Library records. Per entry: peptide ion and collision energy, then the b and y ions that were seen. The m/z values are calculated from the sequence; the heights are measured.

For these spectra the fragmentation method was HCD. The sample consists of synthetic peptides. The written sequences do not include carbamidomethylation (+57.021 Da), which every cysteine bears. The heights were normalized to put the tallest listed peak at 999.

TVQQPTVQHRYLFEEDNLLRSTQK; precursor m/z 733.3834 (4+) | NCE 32
147.11 190 y1
201.12 559 b2
275.17 40 y2
329.18 320 b3
366.72 10 y6++
376.22 20 y3
423.26 20 y7++
457.24 90 b4
463.25 60 y4
480.29 190 y8++
537.80 50 y9++
554.29 40 b5
602.32 70 y10++
638.00 10 y15+++
666.84 40 y11++
726.39 60 b12++
732.44 120 y6
740.38 50 y12++
759.40 90 y18+++
771.39 20 b19+++
793.08 90 y19+++
796.92 10 y13++
825.43 999 y20+++
868.12 30 y21+++
882.47 10 b8
910.80 50 y22+++
928.97 10 b15++
956.50 40 y15++
959.56 110 y8
1025.03 80 y16++
1074.59 70 y9
1089.06 70 y17++
1138.59 60 y18++
1156.59 20 b19++
1189.12 60 y19++
1203.63 50 y10
1237.64 260 y20++
1332.68 30 y11
1479.74 40 y12

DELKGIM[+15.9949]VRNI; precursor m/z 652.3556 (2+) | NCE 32
245.08 659 b2
246.14 10 y2
358.16 120 b3
402.25 80 y3
473.78 450 y8++
486.26 20 b4
501.31 80 y4
529.79 60 b9++
530.32 390 y9++
543.28 90 b5
586.81 60 b10++
594.84 90 y10++
648.35 170 y5
656.36 50 b6
761.43 110 y6
818.46 999 y7
946.55 260 y8
1059.63 50 y9

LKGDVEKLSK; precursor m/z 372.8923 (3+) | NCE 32
147.11 999 y1
234.14 889 y2
242.19 180 b2
347.23 579 y3
352.22 240 y6++
409.73 150 y7++
414.23 200 b4
438.25 290 y8++
475.32 360 y4
502.29 430 y9++
604.37 559 y5
642.35 290 b6
703.43 310 y6
818.46 100 y7
875.48 440 y8

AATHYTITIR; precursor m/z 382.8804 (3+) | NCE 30
143.08 200 b2
175.12 390 y1
288.20 180 y2
381.19 120 b4
389.25 919 y3
452.26 509 y7++
502.33 250 y4
502.78 190 y8++
603.38 569 y5
645.30 120 b6
766.45 999 y6
903.50 100 y7

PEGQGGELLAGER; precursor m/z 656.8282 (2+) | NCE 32
175.12 260 y1
227.10 549 b2
284.12 280 b3
304.16 20 y2
361.18 150 y3
412.18 160 b4
432.22 280 y4
469.20 20 b5
543.78 30 y11++
545.30 220 y5
655.27 50 b7
658.39 240 y6
768.35 50 b8
787.43 120 y7
844.45 250 y8
881.44 50 b9
901.47 839 y9
952.47 30 b10
1009.49 20 b11
1029.53 140 y10
1086.55 999 y11
1215.60 340 y12